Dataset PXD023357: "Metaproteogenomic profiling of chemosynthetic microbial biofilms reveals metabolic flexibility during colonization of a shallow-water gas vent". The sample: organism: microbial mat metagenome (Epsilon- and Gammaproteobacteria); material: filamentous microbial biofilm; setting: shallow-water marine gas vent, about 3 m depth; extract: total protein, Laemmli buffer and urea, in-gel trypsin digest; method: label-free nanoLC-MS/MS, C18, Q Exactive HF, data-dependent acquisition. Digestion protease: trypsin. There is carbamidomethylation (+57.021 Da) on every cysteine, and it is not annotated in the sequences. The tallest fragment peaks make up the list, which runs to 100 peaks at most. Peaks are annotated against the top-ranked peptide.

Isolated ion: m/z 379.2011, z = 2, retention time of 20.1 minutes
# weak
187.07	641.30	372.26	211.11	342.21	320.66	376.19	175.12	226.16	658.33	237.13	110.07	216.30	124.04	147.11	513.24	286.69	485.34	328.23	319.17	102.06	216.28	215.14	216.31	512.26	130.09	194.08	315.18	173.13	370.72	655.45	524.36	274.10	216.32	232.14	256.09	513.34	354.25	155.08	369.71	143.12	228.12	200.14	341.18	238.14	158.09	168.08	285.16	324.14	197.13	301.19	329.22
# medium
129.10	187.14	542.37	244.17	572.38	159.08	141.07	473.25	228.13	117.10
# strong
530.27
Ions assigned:
175.12 y1
232.14 y2
319.17 y3
376.19 y4
473.25 y5
237.13 y5++
530.27 y6
658.33 y7
228.13 b2
285.16 b3
158.09 y1-NH3
228.12 y5-H2O++
512.26 y6-H2O
513.24 y6-NH3
641.30 y7-NH3
320.66 y7-H2O++
211.11 b2-NH3
200.14 a2
Candidate: VQGPGSGR, probability 99%
PTMs: none
Elemental formula: C30H52N12O11
Calculated mass: 756.3879 Da
Precursor error: -0.3 ppm
Observed mass: 756.388 Da